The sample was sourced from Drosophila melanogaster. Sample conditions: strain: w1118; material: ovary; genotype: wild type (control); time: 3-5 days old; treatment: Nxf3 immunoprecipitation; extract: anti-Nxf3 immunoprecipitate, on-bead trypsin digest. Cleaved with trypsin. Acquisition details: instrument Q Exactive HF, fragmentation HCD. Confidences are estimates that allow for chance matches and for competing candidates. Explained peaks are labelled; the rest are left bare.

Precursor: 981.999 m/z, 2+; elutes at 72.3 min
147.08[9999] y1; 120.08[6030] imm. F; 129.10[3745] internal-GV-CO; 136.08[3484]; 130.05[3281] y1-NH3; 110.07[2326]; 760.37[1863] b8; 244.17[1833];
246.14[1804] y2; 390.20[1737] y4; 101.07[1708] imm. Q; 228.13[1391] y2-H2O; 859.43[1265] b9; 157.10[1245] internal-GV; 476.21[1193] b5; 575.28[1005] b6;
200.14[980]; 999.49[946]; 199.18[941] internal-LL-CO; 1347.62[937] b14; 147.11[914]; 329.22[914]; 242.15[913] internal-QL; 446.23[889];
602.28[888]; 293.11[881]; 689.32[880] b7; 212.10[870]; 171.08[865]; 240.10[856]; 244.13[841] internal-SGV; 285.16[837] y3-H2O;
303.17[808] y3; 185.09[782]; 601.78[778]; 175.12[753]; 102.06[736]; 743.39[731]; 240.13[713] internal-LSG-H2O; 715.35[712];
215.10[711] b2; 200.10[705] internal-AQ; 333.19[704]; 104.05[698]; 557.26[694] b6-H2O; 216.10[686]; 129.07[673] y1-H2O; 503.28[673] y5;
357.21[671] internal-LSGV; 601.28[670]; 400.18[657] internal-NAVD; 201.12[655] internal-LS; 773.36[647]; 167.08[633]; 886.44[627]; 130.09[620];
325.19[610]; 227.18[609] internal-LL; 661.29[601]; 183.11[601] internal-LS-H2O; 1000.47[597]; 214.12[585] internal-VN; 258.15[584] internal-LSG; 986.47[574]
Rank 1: VDFGGVNAVDSSAQLLSGVQ, 99%
PTMs: none; Elemental formula: C84H135N23O31; Monoisotopic mass: 1961.9694 Da; Organism: Drosophila melanogaster; Precursor neutral mass: 1961.983 Da; Termini: one end was not made by the enzyme